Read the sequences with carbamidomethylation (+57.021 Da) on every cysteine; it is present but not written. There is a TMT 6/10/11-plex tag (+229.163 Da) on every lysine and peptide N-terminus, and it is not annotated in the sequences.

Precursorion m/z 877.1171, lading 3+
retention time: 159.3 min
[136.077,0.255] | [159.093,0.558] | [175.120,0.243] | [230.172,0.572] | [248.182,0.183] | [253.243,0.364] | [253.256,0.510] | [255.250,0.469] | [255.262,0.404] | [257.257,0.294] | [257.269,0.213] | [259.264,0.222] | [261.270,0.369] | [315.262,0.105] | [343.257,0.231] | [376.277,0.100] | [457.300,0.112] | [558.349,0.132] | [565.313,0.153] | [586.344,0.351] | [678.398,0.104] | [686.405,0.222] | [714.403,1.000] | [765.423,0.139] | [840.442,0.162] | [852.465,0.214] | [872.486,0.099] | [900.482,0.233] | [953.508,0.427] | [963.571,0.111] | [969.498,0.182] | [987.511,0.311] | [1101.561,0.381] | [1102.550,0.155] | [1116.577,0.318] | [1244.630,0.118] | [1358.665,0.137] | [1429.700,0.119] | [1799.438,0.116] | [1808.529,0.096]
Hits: {"LNEQWSNVANQYTSSIYNIR": "near certain"}
Precursor error: +6.1 ppm
Explained intensity: 62%
Bonds covered: 15 of 19
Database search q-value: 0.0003
Order not shown by the fragments: V8-N10, Y17-I19
Matched peaks: 175.120 [y_1] | 565.313 [y_4] | 678.398 [y_5] | 765.423 [y_6] | 852.465 [y_7] | 953.508 [y_8] | 1116.577 [y_9] | 1244.630 [y_10] | 343.257 [b_1] | 457.300 [b_2] | 586.344 [b_3] | 714.403 [b_4] | 900.482 [b_5] | 987.511 [b_6] | 1101.561 [b_7] | 969.498 [b_6-H2O] | 315.262 [a_1] | 558.349 [a_3] | 686.405 [a_4] | 872.486 [a_5] | 136.077 [immonium Y] | 159.093 [immonium W] | 230.172 [whole tag]

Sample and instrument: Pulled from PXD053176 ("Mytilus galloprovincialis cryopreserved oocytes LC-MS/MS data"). Taxonomy: Mytilus galloprovincialis. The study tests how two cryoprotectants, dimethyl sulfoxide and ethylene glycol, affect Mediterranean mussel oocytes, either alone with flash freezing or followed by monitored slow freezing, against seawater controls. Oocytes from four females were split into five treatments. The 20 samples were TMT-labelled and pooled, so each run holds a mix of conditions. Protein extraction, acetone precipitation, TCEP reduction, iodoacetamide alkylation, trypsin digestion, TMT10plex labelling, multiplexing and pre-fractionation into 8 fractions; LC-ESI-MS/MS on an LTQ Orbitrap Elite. Sample details: material: oocytes; multiplexed conditions: seawater control, DMSO 1.5 M, ethylene glycol 1.5 M, each cryoprotectant with flash freezing or monitored slow freezing; fraction: 8. Peptides were produced with trypsin as the protease. The instrument in this experiment was LTQ Orbitrap Elite.